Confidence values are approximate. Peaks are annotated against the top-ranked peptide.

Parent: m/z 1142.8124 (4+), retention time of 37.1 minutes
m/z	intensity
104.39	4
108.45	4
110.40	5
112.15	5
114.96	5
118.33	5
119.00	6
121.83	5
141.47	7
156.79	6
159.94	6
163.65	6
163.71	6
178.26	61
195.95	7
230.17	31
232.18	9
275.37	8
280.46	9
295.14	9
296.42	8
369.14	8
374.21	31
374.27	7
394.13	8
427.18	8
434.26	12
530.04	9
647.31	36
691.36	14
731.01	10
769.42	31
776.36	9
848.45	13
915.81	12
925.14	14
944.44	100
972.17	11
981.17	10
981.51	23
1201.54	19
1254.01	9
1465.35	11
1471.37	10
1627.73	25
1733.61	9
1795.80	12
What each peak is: 374.21 y3 | 647.31 y6 | 776.36 y7 | 944.44 y9 | 1201.54 y11 | 1627.73 y15 | 1795.80 y17 | 434.26 b1 | 691.36 b3 | 769.42 b8 2+ | 848.45 b14 3+ | 925.14 b16 3+ | 981.17 b18 3+ | 427.18 PAEE internal | 981.51 b18 3+ isotope
Candidates:
- [TMTpro]-EQEAEK[TMTpro]VDEEEGEK[TMTpro]TEPAPAEEQEPAEGTDQAR [90%]
Modifications: a TMTpro tag on the N-terminus, a TMTpro tag on K6 and a TMTpro tag on K14
Chemical formula: C172[13C]21H306N44[15N]6O76
Precursor mass error: +1.3 ppm
Explained intensity: 53%
Species: Mus musculus
Stretches of unproven order: Q2-E3, A4-D8, E9-K14, T15-E16, P17-A18, P19-E22, Q23-E24, P25-A26, G28-D30, Q31-R33

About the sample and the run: Organism of origin: Mus musculus. Experimental condition: material: heart. Enzyme used for proteolysis: trypsin. MS2 spectra: HCD, acquired on Orbitrap Fusion Lumos.